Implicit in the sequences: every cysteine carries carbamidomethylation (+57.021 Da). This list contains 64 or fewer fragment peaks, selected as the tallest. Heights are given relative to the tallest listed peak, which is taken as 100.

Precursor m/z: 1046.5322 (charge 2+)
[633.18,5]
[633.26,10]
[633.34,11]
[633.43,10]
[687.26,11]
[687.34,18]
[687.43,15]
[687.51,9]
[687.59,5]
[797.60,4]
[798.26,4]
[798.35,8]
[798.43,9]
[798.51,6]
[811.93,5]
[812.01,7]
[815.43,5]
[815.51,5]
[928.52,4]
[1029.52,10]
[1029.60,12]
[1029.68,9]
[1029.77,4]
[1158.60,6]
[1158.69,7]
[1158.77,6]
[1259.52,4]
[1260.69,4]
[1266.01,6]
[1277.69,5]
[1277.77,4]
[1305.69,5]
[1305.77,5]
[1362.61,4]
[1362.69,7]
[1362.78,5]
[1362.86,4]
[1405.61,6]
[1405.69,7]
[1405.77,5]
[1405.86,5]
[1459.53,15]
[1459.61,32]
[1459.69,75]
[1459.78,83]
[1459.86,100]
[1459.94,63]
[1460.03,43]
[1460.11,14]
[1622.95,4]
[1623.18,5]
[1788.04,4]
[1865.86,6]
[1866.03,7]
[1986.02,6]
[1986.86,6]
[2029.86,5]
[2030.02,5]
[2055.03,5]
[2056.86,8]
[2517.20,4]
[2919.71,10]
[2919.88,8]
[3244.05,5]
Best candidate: LIENYPGFETIQGPDLASK [99%]
PTMs: none; Theoretical neutral mass: 2091.0524 Da; Error: -1.2 ppm; Intensity explained: 28%; Backbone bonds with an ion: 11 of 18; From protein: Thioredoxin reductase (trxB, A0AAE2EJ00); Location: 51-69; Termini: one end was not made by the enzyme; Order not shown by the fragments: E3-N4, G13-L16, A17-K19
Ions assigned: 633.34 -> b5; 687.34 -> y7; 797.60 -> y8-H2O; 798.43 -> y8-NH3; 812.01 -> y15^2; 815.43 -> y8; 928.52 -> y9; 1029.60 -> y10; 1158.69 -> y11; 1259.52 -> b11-H2O; 1260.69 -> b11-NH3; 1277.69 -> b11; 1305.69 -> y12; 1362.69 -> y13; 1405.69 -> b12; 1459.86 -> y14; 1622.95 -> y15; 1788.04 -> b16; 1866.03 -> y17

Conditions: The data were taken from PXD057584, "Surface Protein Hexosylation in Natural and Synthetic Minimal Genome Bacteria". Organisms in this study: Mycoplasmoides genitalium G37 and Mycoplasma mycoides subsp. capri str. GM12. Recorded for this sample: strain: JCVI-Syn3A; material: membrane-enriched cell fraction; genotype: synthetic minimal genome; medium: SP4 medium with 3 mg/mL maltose; time: stationary phase; extract: trypsin/Lys-C digest, C18 cleanup. Proteolytic enzyme: trypsin. Spectra were acquired on LTQ Orbitrap Velos Pro. Expect fragment mass errors of up to 0.5 m/z.